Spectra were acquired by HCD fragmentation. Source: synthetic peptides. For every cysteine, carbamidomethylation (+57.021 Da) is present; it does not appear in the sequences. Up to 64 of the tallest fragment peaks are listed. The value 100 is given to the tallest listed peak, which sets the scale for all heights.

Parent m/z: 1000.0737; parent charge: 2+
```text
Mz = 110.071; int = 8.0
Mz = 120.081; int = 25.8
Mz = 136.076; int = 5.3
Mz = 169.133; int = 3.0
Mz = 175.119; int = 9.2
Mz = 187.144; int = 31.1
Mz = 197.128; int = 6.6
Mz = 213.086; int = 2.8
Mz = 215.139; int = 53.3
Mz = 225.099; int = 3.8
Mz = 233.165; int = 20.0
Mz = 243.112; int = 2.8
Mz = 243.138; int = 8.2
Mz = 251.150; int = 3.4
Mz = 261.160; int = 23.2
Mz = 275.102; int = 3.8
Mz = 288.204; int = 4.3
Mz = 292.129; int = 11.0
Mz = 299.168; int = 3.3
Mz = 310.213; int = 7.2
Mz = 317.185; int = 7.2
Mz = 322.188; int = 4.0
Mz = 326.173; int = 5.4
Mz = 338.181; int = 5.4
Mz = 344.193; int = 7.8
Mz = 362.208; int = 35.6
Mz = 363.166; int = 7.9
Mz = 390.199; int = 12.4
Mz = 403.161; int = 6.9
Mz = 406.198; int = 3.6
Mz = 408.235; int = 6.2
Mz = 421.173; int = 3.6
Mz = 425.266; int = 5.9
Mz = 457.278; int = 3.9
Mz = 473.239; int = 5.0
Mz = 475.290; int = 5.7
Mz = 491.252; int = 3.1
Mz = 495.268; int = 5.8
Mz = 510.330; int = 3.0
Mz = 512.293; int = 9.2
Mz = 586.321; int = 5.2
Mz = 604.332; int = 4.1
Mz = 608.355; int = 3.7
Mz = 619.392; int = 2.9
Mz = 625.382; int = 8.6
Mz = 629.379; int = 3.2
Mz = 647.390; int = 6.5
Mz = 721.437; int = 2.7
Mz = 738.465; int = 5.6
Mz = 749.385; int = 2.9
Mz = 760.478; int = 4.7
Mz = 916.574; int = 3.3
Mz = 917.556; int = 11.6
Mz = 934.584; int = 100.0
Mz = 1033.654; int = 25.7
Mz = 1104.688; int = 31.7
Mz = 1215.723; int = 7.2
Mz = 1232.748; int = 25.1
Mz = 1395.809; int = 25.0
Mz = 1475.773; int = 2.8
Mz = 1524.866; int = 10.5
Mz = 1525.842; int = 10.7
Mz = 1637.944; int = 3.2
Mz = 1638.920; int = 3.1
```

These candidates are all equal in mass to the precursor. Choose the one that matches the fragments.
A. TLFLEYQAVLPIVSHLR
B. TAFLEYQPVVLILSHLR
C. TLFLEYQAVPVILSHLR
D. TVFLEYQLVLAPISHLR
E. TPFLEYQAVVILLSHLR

(C)

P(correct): 99%
What each peak is: 934.584 -> y8; 215.139 -> b2; 362.208 -> b3; 1104.688 -> y10; 187.144 -> a2; 120.081 -> immonium F; 1033.654 -> y9; 1232.748 -> y11; 1395.809 -> y12; 261.160 -> internal-LF; 233.165 -> internal-LF-CO; 917.556 -> y8-NH3; 292.129 -> internal-YQ; 1524.866 -> y13; 175.119 -> y1; 512.293 -> y4; 625.382 -> y5; 110.071 -> immonium H; 363.166 -> internal-YQA; 344.193 -> b3-H2O; 310.213 -> internal-PVI; 1215.723 -> y11-NH3; 403.161 -> internal-EYQ-H2O; 197.128 -> b2-H2O; 647.390 -> internal-PVILSH; 408.235 -> y3-NH3; 425.266 -> y3; 495.268 -> y4-NH3; 475.290 -> b4; 738.465 -> y6; 338.181 -> internal-LSH; 136.076 -> immonium Y; 586.321 -> b5-H2O; 288.204 -> y2; 604.332 -> b5; 457.278 -> b4-H2O; 225.099 -> internal-SH; 608.355 -> y5-NH3; 421.173 -> internal-EYQ; 406.198 -> internal-LEY; 251.150 -> internal-HL; 916.574 -> y8-H2O; 1637.944 -> y14; 510.330 -> internal-PVILS; 749.385 -> b6-H2O; 721.437 -> y6-NH3